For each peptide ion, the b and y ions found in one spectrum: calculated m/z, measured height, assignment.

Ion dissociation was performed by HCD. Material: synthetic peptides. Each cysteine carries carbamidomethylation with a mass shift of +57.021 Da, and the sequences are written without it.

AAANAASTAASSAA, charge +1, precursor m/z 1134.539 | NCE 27
	mz: 328.162 i: 352 annotation: b(4)
	mz: 399.199 i: 742 annotation: b(5)
	mz: 470.236 i: 539 annotation: b(6)
	mz: 557.268 i: 203 annotation: b(7)
	mz: 578.278 i: 165 annotation: y(7)
	mz: 658.315 i: 558 annotation: b(8)
	mz: 729.353 i: 999 annotation: b(9)
	mz: 800.390 i: 908 annotation: b(10)
	mz: 887.422 i: 420 annotation: b(11)
	mz: 974.454 i: 215 annotation: b(12)
	mz: 1045.491 i: 222 annotation: b(13)

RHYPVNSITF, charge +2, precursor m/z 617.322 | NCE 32
	mz: 166.086 i: 590 annotation: y(1)
	mz: 267.134 i: 909 annotation: y(2)
	mz: 294.167 i: 180 annotation: b(2)
	mz: 327.180 i: 224 annotation: b(5)^2
	mz: 384.201 i: 624 annotation: b(6)^2
	mz: 427.717 i: 955 annotation: b(7)^2
	mz: 457.231 i: 797 annotation: b(3)
	mz: 653.352 i: 493 annotation: b(5)
	mz: 767.395 i: 402 annotation: b(6)
	mz: 854.427 i: 999 annotation: b(7)
	mz: 967.511 i: 634 annotation: b(8)
	mz: 1068.558 i: 92 annotation: b(9)

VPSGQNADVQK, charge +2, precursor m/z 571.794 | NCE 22
	mz: 147.113 i: 63 annotation: y(1)
	mz: 197.128 i: 88 annotation: b(2)
	mz: 275.171 i: 42 annotation: y(2)
	mz: 284.160 i: 27 annotation: b(3)
	mz: 341.182 i: 12 annotation: b(4)
	mz: 374.240 i: 106 annotation: y(3)
	mz: 430.217 i: 5 annotation: y(8)^2
	mz: 469.241 i: 22 annotation: b(5)
	mz: 473.733 i: 48 annotation: y(9)^2
	mz: 489.267 i: 23 annotation: y(4)
	mz: 522.259 i: 999 annotation: y(10)^2
	mz: 560.304 i: 19 annotation: y(5)
	mz: 583.283 i: 9 annotation: b(6)
	mz: 654.321 i: 16 annotation: b(7)
	mz: 674.347 i: 36 annotation: y(6)
	mz: 769.348 i: 112 annotation: b(8)
	mz: 802.405 i: 12 annotation: y(7)
	mz: 859.427 i: 45 annotation: y(8)
	mz: 868.416 i: 41 annotation: b(9)
	mz: 946.459 i: 167 annotation: y(9)
	mz: 996.474 i: 62 annotation: b(10)
	mz: 1043.512 i: 26 annotation: y(10)

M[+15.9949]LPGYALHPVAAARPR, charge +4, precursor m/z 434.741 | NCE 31
	mz: 175.119 i: 112 annotation: y(1)
	mz: 261.127 i: 99 annotation: b(2)
	mz: 272.172 i: 51 annotation: y(2)
	mz: 279.840 i: 36 annotation: y(8)^3
	mz: 321.196 i: 39 annotation: y(6)^2
	mz: 325.526 i: 38 annotation: y(9)^3
	mz: 370.730 i: 57 annotation: y(7)^2
	mz: 386.900 i: 49 annotation: y(11)^3
	mz: 419.256 i: 999 annotation: y(8)^2
	mz: 441.254 i: 67 annotation: y(12)^3
	mz: 460.262 i: 97 annotation: y(13)^3
	mz: 487.786 i: 358 annotation: y(9)^2
	mz: 492.613 i: 381 annotation: y(14)^3
	mz: 544.328 i: 188 annotation: y(10)^2
	mz: 570.347 i: 35 annotation: y(5)
	mz: 579.846 i: 267 annotation: y(11)^2
	mz: 641.384 i: 107 annotation: y(6)
	mz: 661.378 i: 247 annotation: y(12)^2
	mz: 689.889 i: 592 annotation: y(13)^2
	mz: 740.453 i: 43 annotation: y(7)
	mz: 837.505 i: 230 annotation: y(8)
	mz: 974.564 i: 22 annotation: y(9)

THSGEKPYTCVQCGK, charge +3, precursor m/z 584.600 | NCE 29
	mz: 147.113 i: 46 annotation: y(1)
	mz: 204.134 i: 67 annotation: y(2)
	mz: 239.114 i: 611 annotation: b(2)
	mz: 320.656 i: 5 annotation: b(6)^2
	mz: 326.146 i: 68 annotation: b(3)
	mz: 364.165 i: 111 annotation: y(3)
	mz: 369.182 i: 25 annotation: b(7)^2
	mz: 376.165 i: 12 annotation: y(6)^2
	mz: 383.167 i: 6 annotation: b(4)
	mz: 426.689 i: 12 annotation: y(7)^2
	mz: 450.714 i: 54 annotation: b(8)^2
	mz: 492.223 i: 86 annotation: y(4)
	mz: 501.238 i: 15 annotation: b(9)^2
	mz: 512.210 i: 48 annotation: b(5)
	mz: 556.747 i: 118 annotation: y(9)^2
	mz: 581.253 i: 32 annotation: b(10)^2
	mz: 591.292 i: 68 annotation: y(5)
	mz: 620.794 i: 71 annotation: y(10)^2
	mz: 630.788 i: 21 annotation: b(11)^2
	mz: 640.305 i: 49 annotation: b(6)
	mz: 685.316 i: 17 annotation: y(11)^2
	mz: 694.817 i: 27 annotation: b(12)^2
	mz: 713.826 i: 142 annotation: y(12)^2
	mz: 751.323 i: 134 annotation: y(6)
	mz: 757.342 i: 999 annotation: y(13)^2
	mz: 774.832 i: 7 annotation: b(13)^2
	mz: 803.343 i: 22 annotation: b(14)^2
	mz: 825.872 i: 12 annotation: y(14)^2
	mz: 852.370 i: 159 annotation: y(7)
	mz: 900.421 i: 8 annotation: b(8)
	mz: 1015.434 i: 57 annotation: y(8)
	mz: 1112.486 i: 277 annotation: y(9)
	mz: 1260.568 i: 6 annotation: b(11)

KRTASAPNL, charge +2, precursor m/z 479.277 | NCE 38
	mz: 132.102 i: 101 annotation: y(1)
	mz: 229.148 i: 6 annotation: b(4)^2
	mz: 246.145 i: 135 annotation: y(2)
	mz: 272.664 i: 10 annotation: b(5)^2
	mz: 285.203 i: 35 annotation: b(2)
	mz: 308.182 i: 72 annotation: b(6)^2
	mz: 343.198 i: 252 annotation: y(3)
	mz: 356.709 i: 163 annotation: b(7)^2
	mz: 386.251 i: 15 annotation: b(3)
	mz: 413.730 i: 43 annotation: b(8)^2
	mz: 415.230 i: 3 annotation: y(8)^2
	mz: 457.288 i: 68 annotation: b(4)
	mz: 544.320 i: 155 annotation: b(5)
	mz: 615.357 i: 999 annotation: b(6)
	mz: 826.453 i: 196 annotation: b(8)
	mz: 829.453 i: 5 annotation: y(8)

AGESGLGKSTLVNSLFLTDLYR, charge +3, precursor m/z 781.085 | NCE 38
	mz: 129.066 i: 145 annotation: b(2)
	mz: 175.119 i: 509 annotation: y(1)
	mz: 258.108 i: 91 annotation: b(3)
	mz: 338.182 i: 92 annotation: y(2)
	mz: 345.140 i: 66 annotation: b(4)
	mz: 402.162 i: 39 annotation: b(5)
	mz: 451.266 i: 608 annotation: y(3)
	mz: 515.246 i: 105 annotation: b(6)
	mz: 566.293 i: 176 annotation: y(4)
	mz: 572.267 i: 46 annotation: b(7)
	mz: 651.338 i: 41 annotation: b(14)^2
	mz: 667.341 i: 672 annotation: y(5)
	mz: 780.425 i: 658 annotation: y(6)
	mz: 781.415 i: 421 annotation: b(16)^2
	mz: 888.442 i: 111 annotation: b(10)
	mz: 927.493 i: 999 annotation: y(7)
	mz: 1001.526 i: 224 annotation: b(11)
	mz: 1002.536 i: 102 annotation: b(20)^2
	mz: 1040.578 i: 198 annotation: y(8)
	mz: 1100.595 i: 105 annotation: b(12)
	mz: 1127.609 i: 172 annotation: y(9)
	mz: 1241.652 i: 239 annotation: y(10)

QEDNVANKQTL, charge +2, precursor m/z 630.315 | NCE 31
	mz: 132.102 i: 478 annotation: y(1)
	mz: 233.150 i: 851 annotation: y(2)
	mz: 258.108 i: 572 annotation: b(2)
	mz: 361.208 i: 297 annotation: y(3)
	mz: 487.178 i: 275 annotation: b(4)
	mz: 489.303 i: 638 annotation: y(4)
	mz: 564.768 i: 294 annotation: b(10)^2
	mz: 603.346 i: 556 annotation: y(5)
	mz: 674.383 i: 999 annotation: y(6)
	mz: 899.422 i: 274 annotation: b(8)
	mz: 1002.521 i: 444 annotation: y(9)
	mz: 1027.480 i: 276 annotation: b(9)